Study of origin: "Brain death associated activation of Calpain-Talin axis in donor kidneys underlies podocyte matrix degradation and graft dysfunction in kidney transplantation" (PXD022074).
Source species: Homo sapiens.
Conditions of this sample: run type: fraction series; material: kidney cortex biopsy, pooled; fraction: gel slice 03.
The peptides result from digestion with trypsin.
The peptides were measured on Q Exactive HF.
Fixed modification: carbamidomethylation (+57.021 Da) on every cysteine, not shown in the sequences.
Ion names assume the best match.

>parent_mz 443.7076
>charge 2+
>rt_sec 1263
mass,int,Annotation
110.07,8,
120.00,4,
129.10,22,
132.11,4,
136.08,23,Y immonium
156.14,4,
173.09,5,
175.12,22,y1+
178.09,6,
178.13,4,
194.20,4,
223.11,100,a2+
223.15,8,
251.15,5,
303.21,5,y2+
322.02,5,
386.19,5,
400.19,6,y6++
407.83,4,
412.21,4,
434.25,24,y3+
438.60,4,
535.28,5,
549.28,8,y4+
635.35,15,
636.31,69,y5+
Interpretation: SYSDMKR
ID confidence: confident
Modifications: none | Calculated monoisotopic mass: 885.4015 Da | Error: -0.9 ppm | Explained intensity: 69% | Backbone bonds with an ion: 6 of 6 | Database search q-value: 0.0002 | Stretches of unproven order: none